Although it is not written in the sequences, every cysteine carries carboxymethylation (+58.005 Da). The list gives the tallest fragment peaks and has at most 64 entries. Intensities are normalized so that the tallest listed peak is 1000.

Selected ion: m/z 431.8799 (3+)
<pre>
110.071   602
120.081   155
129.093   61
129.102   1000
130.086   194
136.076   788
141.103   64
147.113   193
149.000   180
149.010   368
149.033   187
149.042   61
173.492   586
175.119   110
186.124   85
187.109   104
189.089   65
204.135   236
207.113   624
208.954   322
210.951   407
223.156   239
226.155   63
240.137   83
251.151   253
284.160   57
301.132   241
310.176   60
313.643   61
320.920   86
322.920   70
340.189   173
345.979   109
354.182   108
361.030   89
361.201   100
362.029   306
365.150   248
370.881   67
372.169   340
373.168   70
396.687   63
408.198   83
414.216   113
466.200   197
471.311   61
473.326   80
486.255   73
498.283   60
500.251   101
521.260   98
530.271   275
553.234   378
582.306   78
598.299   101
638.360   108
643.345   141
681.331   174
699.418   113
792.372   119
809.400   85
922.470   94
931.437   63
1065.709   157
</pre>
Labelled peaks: 147.11 (y1 +K), 204.14 (y2 +G), 365.15 (y3 +C), 466.20 (y4 +T), 553.23 (y5 +S), 681.33 (y6 +K), 809.40 (y7 +Q), 922.47 (y8 +L), 530.27 (y9^2 +H), 372.17 (b3 +AYH), 129.10 (y1-18), 130.09 (y1-17), 186.12 (y2-18), 187.11 (y2-17), 792.37 (y7-17), 396.69 (y7-17^2), 521.26 (y9-18^2), 207.11 (a2), 414.22 (YHL internal), 110.07 (imm H), 136.08 (imm Y)
Possible identities: {"AYHLQKSTCGK": "99%"}
Molecular formula: C55H88N16O18S
Calculated monoisotopic mass: 1292.6183 Da
Precursor error: -0.3 ppm
Bond coverage: 9 of 10
Protein match: Large ribosomal subunit protein eL37 (RPL37, P61927)
Protein positions: 26-36
Protein's organism: Homo sapiens
Residues the ladder does not order: A1-Y2

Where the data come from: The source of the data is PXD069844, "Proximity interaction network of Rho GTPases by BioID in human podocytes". Species of origin: Homo sapiens. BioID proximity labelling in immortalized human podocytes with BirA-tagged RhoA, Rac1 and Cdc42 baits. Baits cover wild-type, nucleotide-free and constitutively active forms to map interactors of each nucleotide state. Experimental condition: material: immortalized podocytes, streptavidin pulldown; treatment: BioID bait Rac1; genotype: wild type. Protein cleavage by trypsin. Instrument for these spectra: Orbitrap Fusion.